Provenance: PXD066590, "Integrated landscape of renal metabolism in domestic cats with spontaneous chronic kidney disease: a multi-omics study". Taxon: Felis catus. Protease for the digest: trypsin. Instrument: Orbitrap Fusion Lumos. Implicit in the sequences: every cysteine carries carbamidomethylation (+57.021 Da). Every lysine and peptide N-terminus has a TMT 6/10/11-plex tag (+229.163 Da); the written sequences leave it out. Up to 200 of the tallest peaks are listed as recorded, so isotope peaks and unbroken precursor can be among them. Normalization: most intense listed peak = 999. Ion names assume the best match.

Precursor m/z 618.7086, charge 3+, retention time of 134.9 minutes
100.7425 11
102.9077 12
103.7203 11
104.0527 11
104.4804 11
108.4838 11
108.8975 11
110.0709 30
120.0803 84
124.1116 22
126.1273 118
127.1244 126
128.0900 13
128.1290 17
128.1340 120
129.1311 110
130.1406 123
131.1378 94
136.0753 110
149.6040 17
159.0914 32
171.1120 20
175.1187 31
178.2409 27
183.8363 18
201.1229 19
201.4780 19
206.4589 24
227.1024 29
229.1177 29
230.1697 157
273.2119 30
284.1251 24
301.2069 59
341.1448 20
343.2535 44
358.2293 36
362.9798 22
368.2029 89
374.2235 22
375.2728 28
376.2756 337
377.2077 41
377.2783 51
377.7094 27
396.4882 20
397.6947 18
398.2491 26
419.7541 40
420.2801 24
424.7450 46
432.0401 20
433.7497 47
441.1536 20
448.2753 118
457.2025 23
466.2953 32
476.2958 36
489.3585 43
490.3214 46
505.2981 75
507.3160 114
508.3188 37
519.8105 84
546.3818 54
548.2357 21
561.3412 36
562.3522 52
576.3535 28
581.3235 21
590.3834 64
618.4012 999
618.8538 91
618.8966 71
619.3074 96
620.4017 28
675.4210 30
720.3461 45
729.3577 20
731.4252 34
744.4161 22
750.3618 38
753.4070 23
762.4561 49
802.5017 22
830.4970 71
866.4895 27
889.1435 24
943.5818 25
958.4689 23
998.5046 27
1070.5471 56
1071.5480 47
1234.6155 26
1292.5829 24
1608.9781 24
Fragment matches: Imm-H 110.0709 | reporter ion 126.1273 | reporter ion 127.1244 | reporter ion 128.1290 | reporter ion 128.1340 | reporter ion 129.1311 | reporter ion 130.1406 | reporter ion 131.1378 | whole tag 230.1697 | b5-H2O²⁺ 368.2029 | y1 376.2756 | b5²⁺ 377.2077 | y1 13C 377.2783 | b5²⁺ 13C 377.7094 | b6-H2O²⁺ 424.7450 | b6²⁺ 433.7497 | b2 466.2953 | y2 489.3585 | y3 546.3818 | b3 581.3235 | y4 675.4210 | b5 753.4070 | y5 762.4561 | b6 866.4895
First choice: VHN[Deamidated]ATLILSEGLK
ID confidence: secure, 99%
Alternative assignments: none in contention
Modified residues: deamidation on N3 | Measured neutral mass: 1853.104 Da | Order not fixed by the main ion series: V1-H2, A4-T5